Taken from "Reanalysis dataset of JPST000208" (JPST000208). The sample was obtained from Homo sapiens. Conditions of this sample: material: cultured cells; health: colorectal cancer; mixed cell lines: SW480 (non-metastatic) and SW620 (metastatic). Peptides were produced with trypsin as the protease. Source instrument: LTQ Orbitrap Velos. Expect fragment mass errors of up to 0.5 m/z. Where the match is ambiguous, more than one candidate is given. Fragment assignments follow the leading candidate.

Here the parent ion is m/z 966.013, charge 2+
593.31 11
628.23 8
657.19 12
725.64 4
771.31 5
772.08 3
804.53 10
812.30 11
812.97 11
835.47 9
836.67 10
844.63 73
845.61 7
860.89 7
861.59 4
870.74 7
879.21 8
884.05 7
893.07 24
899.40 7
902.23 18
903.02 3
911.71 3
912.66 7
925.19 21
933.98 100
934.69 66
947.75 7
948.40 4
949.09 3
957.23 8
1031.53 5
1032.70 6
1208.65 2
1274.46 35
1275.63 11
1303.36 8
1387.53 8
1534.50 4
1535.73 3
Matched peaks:
  657.19 y5
  1303.36 y11
  844.63 y14++
  902.23 y15++
  628.23 b6
  899.40 b9
  1274.46 b12
  1387.53 b13
  1534.50 b14
  835.47 y14-H2O++
  893.07 b16++ or y15-H2O++
  1275.63 b12 isotope
Candidate peptides: {"AGDLRDTGIFLDLM[+15.9949]HLK": 0.99}
PTMs: oxidation on M14 | Elemental formula: C85H139N23O26S | Calculated monoisotopic mass: 1929.9982 Da | Cleavages seen: 7 of 16